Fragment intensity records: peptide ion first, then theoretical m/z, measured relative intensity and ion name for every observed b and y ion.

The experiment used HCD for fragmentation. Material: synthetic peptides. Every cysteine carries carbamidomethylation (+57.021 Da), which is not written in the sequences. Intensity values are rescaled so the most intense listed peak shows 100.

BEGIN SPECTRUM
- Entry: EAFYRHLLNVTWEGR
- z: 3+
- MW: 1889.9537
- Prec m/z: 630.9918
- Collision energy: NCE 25
1030.547	3.1 "b8"
974.505	21.9 "y8"
917.463	9.4 "b7"
881.463	6.2 "y14(2+)"
861.421	62.5 "y7"
845.944	43.8 "y13(2+)"
830.418	6.2 "b13(2+)"
804.379	21.9 "b6"
772.410	25.0 "y12(2+)"
747.378	25.0 "y6"
690.878	9.4 "y11(2+)"
672.857	12.5 "b11(2+)"
667.320	3.1 "b5"
648.310	100.0 "y5"
622.333	50.0 "b10(2+)"
612.828	3.1 "y10(2+)"
572.799	75.0 "b9(2+)"
547.262	43.8 "y4"
515.777	46.9 "b8(2+)"
459.235	46.9 "b7(2+)"
402.693	15.6 "b6(2+)"
361.183	12.5 "y3"
348.155	3.1 "b3"
324.659	6.2 "y5(2+)"
232.140	21.9 "y2"
201.087	15.6 "b2"
END SPECTRUM

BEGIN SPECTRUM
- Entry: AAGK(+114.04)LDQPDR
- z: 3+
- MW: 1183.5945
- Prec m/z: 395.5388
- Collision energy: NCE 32
743.368	40.0 "y6"
670.352	4.0 "b6"
630.284	32.0 "y5"
555.325	7.0 "b5"
515.257	35.0 "y4"
493.257	3.0 "y7(2+)"
442.241	6.0 "b4"
387.199	100.0 "y3"
290.146	12.0 "y2"
200.103	2.0 "b3"
194.103	16.0 "y3(2+)"
175.119	44.0 "y1"
143.081	24.0 "b2"
END SPECTRUM

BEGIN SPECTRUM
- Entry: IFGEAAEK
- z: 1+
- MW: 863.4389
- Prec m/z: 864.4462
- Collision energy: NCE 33
751.362	49.0 "y7"
718.341	9.0 "b7"
604.294	88.0 "y6"
589.298	21.0 "b6"
547.272	15.0 "y5"
518.261	18.0 "b5"
447.224	25.0 "b4"
418.230	100.0 "y4"
347.193	78.0 "y3"
318.181	31.0 "b3"
276.155	36.0 "y2"
261.160	34.0 "b2"
147.113	29.0 "y1"
END SPECTRUM

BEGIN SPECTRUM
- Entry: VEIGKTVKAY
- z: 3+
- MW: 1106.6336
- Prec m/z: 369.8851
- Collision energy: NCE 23
766.446	12.0 "y7"
709.424	2.0 "y6"
628.366	1.0 "b6"
581.329	11.0 "y5"
504.790	89.0 "y9(2+)"
480.282	6.0 "y4"
440.269	100.0 "y8(2+)"
383.727	17.0 "y7(2+)"
381.213	6.0 "y3"
364.221	4.0 "b7(2+)"
355.216	4.0 "y6(2+)"
291.168	3.0 "y5(2+)"
253.118	8.0 "y2"
229.118	24.0 "b2"
182.081	9.0 "y1"
END SPECTRUM

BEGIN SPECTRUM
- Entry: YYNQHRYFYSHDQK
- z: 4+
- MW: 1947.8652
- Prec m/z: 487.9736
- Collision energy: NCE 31
811.877	23.5 "y12(2+)"
777.353	17.7 "y6"
754.855	23.5 "y11(2+)"
690.826	47.1 "y10(2+)"
622.296	11.8 "y9(2+)"
614.289	29.4 "y5"
595.941	100.0 "y13(3+)"
586.767	11.8 "b8(2+)"
558.908	23.5 "b12(3+)"
541.587	70.6 "y12(3+)"
527.257	23.5 "y4"
431.701	5.9 "b6(2+)"
390.198	17.7 "y3"
327.134	11.8 "b2"
275.171	64.7 "y2"
264.132	11.8 "y4(2+)"
147.113	41.2 "y1"
END SPECTRUM

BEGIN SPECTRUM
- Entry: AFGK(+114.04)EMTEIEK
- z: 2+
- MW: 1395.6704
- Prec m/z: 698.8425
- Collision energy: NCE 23
1250.572	11.0 "b10"
1178.572	30.0 "y9"
1121.551	14.0 "y8"
1008.445	6.0 "b8"
879.413	46.0 "y7"
778.355	7.0 "b6"
750.370	21.0 "y6"
663.324	21.0 "y10(2+)"
647.315	12.0 "b5"
619.330	10.0 "y5"
589.790	100.0 "y9(2+)"
561.279	13.0 "y8(2+)"
518.282	24.0 "y4"
389.239	6.0 "y3"
276.155	13.0 "y2"
219.113	10.0 "b2"
147.113	10.0 "y1"
END SPECTRUM

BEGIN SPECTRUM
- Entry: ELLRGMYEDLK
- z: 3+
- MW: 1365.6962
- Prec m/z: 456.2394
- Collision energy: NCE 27
855.392	10.4 "y7"
798.370	4.5 "y6"
700.381	3.0 "b6"
667.330	100.0 "y5"
619.334	10.4 "y10(2+)"
562.792	76.1 "y9(2+)"
506.250	62.7 "y8(2+)"
504.266	46.3 "y4"
375.224	19.4 "y3"
334.169	13.4 "y5(2+)"
260.197	68.7 "y2"
243.134	3.0 "b2"
147.113	20.9 "y1"
END SPECTRUM

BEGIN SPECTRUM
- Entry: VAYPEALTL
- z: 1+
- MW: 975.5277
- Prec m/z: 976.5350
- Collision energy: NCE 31
845.440	4.0 "b8"
806.429	28.0 "y7"
744.393	15.0 "b7"
643.366	100.0 "y6"
631.309	45.0 "b6"
560.271	13.0 "b5"
431.229	8.0 "b4"
417.271	5.0 "y4"
346.234	2.0 "y3"
334.176	18.0 "b3"
233.150	17.0 "y2"
171.113	13.0 "b2"
END SPECTRUM

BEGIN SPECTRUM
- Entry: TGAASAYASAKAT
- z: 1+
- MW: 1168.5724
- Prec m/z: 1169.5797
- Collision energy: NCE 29
1068.532	4.0 "y12"
1050.521	100.0 "b12"
1011.511	3.0 "y11"
979.484	20.0 "b11"
940.473	6.0 "y10"
869.436	9.0 "y9"
851.389	18.0 "b10"
782.404	9.0 "y8"
780.352	16.0 "b9"
711.367	22.0 "y7"
693.320	30.0 "b8"
622.283	29.0 "b7"
548.304	25.0 "y6"
477.267	19.0 "y5"
459.220	22.0 "b6"
390.235	6.0 "y4"
388.183	6.0 "b5"
319.198	14.0 "y3"
301.151	9.0 "b4"
230.114	6.0 "b3"
159.076	1.0 "b2"
END SPECTRUM

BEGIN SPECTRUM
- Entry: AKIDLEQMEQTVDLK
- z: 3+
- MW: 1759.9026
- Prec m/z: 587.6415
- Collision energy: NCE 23
1186.577	2.0 "b10"
1091.540	5.0 "y9"
1058.519	14.0 "b9"
963.482	40.0 "y8"
929.476	32.0 "b8"
832.441	79.0 "y7"
807.906	1.0 "b14(2+)"
798.436	87.0 "b7"
781.393	13.0 "y13(2+)"
751.364	10.0 "b13(2+)"
724.851	1.0 "y12(2+)"
703.398	100.0 "y6"
693.850	1.0 "b12(2+)"
670.377	52.0 "b6"
667.337	6.0 "y11(2+)"
644.316	14.0 "b11(2+)"
610.795	7.0 "y10(2+)"
593.792	16.0 "b10(2+)"
575.340	77.0 "y5"
546.274	17.0 "y9(2+)"
541.334	32.0 "b5"
529.763	33.0 "b9(2+)"
482.244	23.0 "y8(2+)"
474.292	30.0 "y4"
465.242	13.0 "b8(2+)"
428.250	16.0 "b4"
416.724	10.0 "y7(2+)"
399.721	41.0 "b7(2+)"
375.224	35.0 "y3"
352.203	12.0 "y6(2+)"
335.692	12.0 "b6(2+)"
313.223	7.0 "b3"
288.174	5.0 "y5(2+)"
260.197	39.0 "y2"
200.139	23.0 "b2"
147.113	13.0 "y1"
END SPECTRUM

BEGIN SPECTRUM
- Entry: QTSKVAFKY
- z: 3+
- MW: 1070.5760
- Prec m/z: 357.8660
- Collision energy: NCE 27
755.445	2.0 "y6"
627.350	20.0 "y5"
528.282	100.0 "y4"
472.266	17.0 "y8(2+)"
457.245	67.0 "y3"
445.758	42.0 "b8(2+)"
445.241	2.0 "b4"
421.742	26.0 "y7(2+)"
378.226	13.0 "y6(2+)"
317.146	1.0 "b3"
314.179	6.0 "y5(2+)"
310.176	96.0 "y2"
264.644	11.0 "y4(2+)"
230.114	4.0 "b2"
229.126	3.0 "y3(2+)"
182.081	40.0 "y1"
END SPECTRUM